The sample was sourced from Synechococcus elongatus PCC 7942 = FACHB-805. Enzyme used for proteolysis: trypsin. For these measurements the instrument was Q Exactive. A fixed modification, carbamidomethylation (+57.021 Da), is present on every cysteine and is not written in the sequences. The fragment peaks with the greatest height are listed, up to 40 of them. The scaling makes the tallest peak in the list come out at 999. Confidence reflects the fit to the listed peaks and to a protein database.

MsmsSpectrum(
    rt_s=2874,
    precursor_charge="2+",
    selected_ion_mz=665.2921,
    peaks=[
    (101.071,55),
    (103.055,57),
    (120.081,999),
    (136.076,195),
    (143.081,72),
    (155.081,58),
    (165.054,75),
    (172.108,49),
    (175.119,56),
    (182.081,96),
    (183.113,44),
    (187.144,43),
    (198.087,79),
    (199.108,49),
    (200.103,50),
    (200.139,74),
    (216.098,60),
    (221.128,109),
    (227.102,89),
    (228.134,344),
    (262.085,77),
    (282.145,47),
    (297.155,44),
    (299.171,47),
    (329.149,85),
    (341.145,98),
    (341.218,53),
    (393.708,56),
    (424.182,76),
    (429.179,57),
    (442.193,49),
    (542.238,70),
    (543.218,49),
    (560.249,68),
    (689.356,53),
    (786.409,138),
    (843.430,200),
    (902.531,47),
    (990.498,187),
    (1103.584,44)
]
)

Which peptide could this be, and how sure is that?
QAVM(ox)NPENTFY
Estimated probability: 99%

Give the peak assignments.
101.071 is a1 | 120.081 is immonium F | 136.076 is immonium Y | 172.108 is a2 | 182.081 is y1 | 198.087 is int(NT-H2O) | 199.108 is int(PE-CO) | 200.103 is b2 | 216.098 is int(NT) | 227.102 is int(PE) | 262.085 is int(M(ox)N) | 282.145 is b3-NH3 | 299.171 is b3 | 329.149 is y2 | 341.145 is int(NPE) | 429.179 is b4-NH3 | 442.193 is int(PENT) | 542.238 is b5-H2O | 543.218 is b5-NH3 | 560.249 is b5

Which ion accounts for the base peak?
m/z 120.081 = immonium F; the immonium ion of phenylalanine.

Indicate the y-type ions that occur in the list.
y1 and y2.